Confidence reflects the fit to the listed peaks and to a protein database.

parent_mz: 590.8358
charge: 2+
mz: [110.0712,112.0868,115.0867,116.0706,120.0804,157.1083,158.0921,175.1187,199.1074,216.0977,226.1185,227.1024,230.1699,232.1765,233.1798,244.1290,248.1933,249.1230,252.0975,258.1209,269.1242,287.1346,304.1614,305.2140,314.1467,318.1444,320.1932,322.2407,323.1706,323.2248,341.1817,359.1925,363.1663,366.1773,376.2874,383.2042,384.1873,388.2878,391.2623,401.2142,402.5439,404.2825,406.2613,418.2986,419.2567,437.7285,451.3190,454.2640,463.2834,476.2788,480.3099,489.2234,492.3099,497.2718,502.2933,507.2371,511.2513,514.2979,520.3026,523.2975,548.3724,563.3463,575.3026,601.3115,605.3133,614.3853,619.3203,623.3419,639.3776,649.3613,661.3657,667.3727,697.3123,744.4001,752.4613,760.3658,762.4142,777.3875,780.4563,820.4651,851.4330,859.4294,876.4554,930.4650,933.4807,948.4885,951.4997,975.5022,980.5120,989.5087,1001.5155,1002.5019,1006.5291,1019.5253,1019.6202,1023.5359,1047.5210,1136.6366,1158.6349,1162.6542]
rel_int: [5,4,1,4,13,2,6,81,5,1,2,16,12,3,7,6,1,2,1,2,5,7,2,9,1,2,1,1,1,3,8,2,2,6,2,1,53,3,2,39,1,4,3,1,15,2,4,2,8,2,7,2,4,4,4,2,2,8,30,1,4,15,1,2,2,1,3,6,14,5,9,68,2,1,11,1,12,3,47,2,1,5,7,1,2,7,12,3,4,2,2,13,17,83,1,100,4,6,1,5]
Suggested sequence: (+304.21)-NTFIPER
Match confidence: 0.99
Calculated mass: 1179.6573 Da | Intensity explained: 52% | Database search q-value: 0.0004 | Neutral mass: 1179.657 Da | Order not shown by the fragments: none
Peak labels:
- 175.1187: y1
- 304.1614: y2
- 401.2142: y3
- 514.2979: y4
- 661.3657: y5
- 762.4142: y6
- 419.2567: b1
- 520.3026: b2
- 667.3727: b3
- 780.4563: b4
- 157.1083: y1-18
- 158.0921: y1-17
- 287.1346: y2-17
- 383.2042: y3-18
- 384.1873: y3-17
- 497.2718: y4-17
- 744.4001: y6-18
- 502.2933: b2-18
- 649.3613: b3-18
- 391.2623: a1
- 492.3099: a2
- 639.3776: a3
- 752.4613: a4
- 199.1074: internal PE-28
- 227.1024: internal PE
- 249.1230: internal TF
- 112.0868: imm(R-17)
- 120.0804: imm(F)
- 305.2140: whole tag

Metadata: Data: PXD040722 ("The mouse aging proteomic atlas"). The sample comes from Mus musculus. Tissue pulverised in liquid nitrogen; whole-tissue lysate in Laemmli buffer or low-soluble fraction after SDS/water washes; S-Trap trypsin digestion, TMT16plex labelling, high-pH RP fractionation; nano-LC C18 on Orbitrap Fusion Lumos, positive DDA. Sample conditions: strain: C57BL/6J; genotype: wild type; mixed in run: ages 6, 15, 24 and 30 months. The protease used was trypsin. The mass spectrometer was Orbitrap Fusion Lumos.